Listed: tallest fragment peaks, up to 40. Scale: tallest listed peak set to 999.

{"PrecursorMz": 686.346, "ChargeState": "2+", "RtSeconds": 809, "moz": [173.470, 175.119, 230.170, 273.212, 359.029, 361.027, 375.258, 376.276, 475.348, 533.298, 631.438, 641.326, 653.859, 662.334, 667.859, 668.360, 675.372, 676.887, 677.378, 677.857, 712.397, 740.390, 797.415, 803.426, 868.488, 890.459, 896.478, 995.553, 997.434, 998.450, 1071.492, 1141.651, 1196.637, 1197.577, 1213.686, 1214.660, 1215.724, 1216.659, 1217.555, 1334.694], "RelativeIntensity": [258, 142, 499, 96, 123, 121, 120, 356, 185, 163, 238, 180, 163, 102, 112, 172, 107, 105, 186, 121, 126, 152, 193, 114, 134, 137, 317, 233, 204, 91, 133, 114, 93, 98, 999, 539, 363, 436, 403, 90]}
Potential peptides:
1. [TMT6plex]-AGW[Dioxidation]VQSYGSR	0.40
Measured neutral mass: 1370.677 Da
Annotated peaks: 175.12 [y1] | 230.17 [cleaved tag] | 273.21 [a1] | 675.37 [b4] | 803.43 [b5] | 890.46 [b6] | 997.43 [y8-NH3] | 1071.49 [y9] | 1197.58 [b9]

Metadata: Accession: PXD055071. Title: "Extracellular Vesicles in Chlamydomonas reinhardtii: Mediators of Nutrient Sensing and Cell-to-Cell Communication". Sample from Chlamydomonas reinhardtii. Sample details: material: extracellular vesicles from culture medium. The digesting enzyme was trypsin. Acquisition: HCD on Orbitrap Fusion.